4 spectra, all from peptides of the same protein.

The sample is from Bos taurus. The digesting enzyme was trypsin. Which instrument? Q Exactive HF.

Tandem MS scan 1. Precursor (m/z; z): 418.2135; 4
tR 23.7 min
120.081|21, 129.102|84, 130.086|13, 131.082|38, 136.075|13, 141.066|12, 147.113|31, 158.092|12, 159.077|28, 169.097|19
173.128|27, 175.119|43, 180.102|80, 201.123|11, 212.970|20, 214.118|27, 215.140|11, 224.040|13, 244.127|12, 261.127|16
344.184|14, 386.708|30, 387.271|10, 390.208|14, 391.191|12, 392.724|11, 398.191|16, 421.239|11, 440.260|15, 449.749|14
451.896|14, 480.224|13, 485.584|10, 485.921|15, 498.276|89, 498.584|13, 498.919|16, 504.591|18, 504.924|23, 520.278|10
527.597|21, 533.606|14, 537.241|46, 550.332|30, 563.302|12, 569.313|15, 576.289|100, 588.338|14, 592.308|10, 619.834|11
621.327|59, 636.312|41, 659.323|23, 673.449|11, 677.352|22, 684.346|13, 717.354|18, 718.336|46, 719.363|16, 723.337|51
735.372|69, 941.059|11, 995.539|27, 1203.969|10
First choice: ASGTN[Deamidated]DKPGGPHYVLR (confidence 0.95)
Labelled peaks:
  175.119 y1+
  387.271 y3+
  550.332 y4+
  392.724 y6++
  421.239 y7++
  449.749 y8++
  995.539 y9+
  498.276 y9++
  619.834 y11++
  677.352 y12++
  451.896 y12+++
  485.584 y13+++
  504.591 y14+++
  533.606 y15+++
  159.077 b2+
  158.092 y1-NH3+
  719.363 y13-NH3++
  141.066 b2-H2O+
  131.082 a2+
  136.075 Y immonium
  485.921 y13+++ iso1
  504.924 y14+++ iso1

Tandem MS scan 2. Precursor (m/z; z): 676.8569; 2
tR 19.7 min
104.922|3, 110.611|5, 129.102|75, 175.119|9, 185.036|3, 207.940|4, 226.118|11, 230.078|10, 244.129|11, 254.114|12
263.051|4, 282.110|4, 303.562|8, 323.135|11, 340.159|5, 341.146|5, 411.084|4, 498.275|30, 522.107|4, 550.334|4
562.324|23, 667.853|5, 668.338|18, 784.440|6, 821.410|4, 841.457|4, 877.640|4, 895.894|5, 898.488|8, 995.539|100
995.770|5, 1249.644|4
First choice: NDKPGGPHYVLR (confidence 0.99)
Labelled peaks:
  175.119 y1+
  550.334 y4+
  784.440 y6+
  841.457 y7+
  898.488 y8+
  995.539 y9+
  498.275 y9++
  562.324 y10++
  230.078 b2+
  340.159 b3-H2O+
  341.146 b3-NH3+
  667.853 precursor-H2O++
  668.338 precursor-NH3++
  244.129 internal DK

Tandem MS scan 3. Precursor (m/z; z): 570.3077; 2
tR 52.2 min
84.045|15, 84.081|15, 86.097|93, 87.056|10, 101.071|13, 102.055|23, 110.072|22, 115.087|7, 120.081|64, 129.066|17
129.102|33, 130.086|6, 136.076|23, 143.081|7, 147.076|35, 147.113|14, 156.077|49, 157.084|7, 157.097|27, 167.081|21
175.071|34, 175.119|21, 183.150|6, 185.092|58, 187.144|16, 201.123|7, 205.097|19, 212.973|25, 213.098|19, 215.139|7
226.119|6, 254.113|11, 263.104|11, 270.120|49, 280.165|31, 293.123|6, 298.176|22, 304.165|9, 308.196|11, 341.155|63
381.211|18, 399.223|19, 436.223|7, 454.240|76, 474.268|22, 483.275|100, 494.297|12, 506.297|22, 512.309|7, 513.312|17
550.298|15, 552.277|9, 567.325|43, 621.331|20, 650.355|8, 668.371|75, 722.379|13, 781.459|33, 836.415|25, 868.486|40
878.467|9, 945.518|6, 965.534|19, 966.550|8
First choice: SSPSLTILAGGH (confidence 0.99)
Labelled peaks:
  156.077 y1+
  213.098 y2+
  270.120 y3+
  341.155 y4+
  454.240 y5+
  567.325 y6+
  668.371 y7+
  781.459 y8+
  868.486 y9+
  965.534 y10+
  483.275 y10++
  175.071 b2+
  650.355 y7-H2O+
  474.268 y10-H2O++
  254.113 b3-H2O+
  147.076 a2+
  101.071 internal AG-CO
  129.066 internal AG
  157.097 internal SP-CO
  167.081 internal SP-H2O
  185.092 internal SP
  187.144 internal LT-CO
  201.123 internal SL
  215.139 internal LT
  280.165 internal PSL-H2O
  298.176 internal PSL
  399.223 internal PSLT
  512.309 internal PSLTI
  86.097 L/I immonium
  110.072 H immonium

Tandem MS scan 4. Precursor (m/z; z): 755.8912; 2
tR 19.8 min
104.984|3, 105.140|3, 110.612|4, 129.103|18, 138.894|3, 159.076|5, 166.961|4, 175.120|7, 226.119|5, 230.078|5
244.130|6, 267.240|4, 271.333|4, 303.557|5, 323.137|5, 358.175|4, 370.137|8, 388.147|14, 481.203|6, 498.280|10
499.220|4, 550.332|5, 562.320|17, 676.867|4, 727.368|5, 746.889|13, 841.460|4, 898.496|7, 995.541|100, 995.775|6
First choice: GTNDKPGGPHYVLR (confidence 0.99)
Labelled peaks:
  175.120 y1+
  550.332 y4+
  841.460 y7+
  898.496 y8+
  995.541 y9+
  498.280 y9++
  562.320 y10++
  676.867 y12++
  727.368 y13++
  159.076 b2+
  388.147 b4+
  370.137 b4-H2O+
  499.220 b5-NH3+
  746.889 precursor-H2O++
  230.078 internal ND
  244.130 internal DK

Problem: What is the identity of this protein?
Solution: Delta-1-pyrroline-5-carboxylate dehydrogenase, mitochondrial (ALDH4A1, A7YWE4).

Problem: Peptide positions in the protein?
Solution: SSPSLTILAGGH (409-420), ASGTNDKPGGPHYVLR (525-540), GTNDKPGGPHYVLR (527-540), NDKPGGPHYVLR (529-540).

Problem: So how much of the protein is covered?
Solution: Residues covered: 28; residues in the protein: 563; coverage: 5%.